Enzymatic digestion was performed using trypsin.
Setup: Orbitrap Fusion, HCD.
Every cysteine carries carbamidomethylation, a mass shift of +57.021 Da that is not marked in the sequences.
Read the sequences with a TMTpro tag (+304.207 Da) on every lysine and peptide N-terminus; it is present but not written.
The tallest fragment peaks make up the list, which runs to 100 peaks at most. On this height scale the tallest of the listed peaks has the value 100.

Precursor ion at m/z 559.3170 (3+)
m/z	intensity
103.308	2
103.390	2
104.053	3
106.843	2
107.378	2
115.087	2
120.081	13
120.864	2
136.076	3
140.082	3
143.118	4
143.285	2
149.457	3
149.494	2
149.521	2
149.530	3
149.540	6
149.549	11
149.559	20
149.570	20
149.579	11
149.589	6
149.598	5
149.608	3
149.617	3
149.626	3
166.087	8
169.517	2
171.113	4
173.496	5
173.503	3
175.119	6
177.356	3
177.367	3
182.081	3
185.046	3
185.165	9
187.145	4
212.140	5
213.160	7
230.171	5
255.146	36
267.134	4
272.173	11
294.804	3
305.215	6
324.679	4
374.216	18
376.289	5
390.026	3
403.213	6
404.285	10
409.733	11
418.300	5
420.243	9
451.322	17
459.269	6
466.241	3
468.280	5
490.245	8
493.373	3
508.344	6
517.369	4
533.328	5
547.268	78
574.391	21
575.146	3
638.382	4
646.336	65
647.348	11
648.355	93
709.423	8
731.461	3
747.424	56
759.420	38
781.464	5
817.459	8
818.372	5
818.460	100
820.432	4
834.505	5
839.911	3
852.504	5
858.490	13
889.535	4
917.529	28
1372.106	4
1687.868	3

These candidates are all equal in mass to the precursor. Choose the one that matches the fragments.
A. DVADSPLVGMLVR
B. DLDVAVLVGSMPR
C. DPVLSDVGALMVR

Answer: B
The b and y ions that match come to 2 for A, 14 for B and 2 for C.

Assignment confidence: 99%
Identified fragments:
104.053	M immonium
143.118	int(VA-CO)
171.113	int(VA)
175.119	y1
185.165	int(VL-CO)
213.160	int(VL)
255.146	y2-NH3
272.173	y2
305.215	tag ion
403.213	y3
420.243	b1
490.245	y4
533.328	b2
547.268	y5
646.336	y6
648.355	b3
747.424	b4
759.420	y7
818.460	b5
858.490	y8
889.535	a6
917.529	b6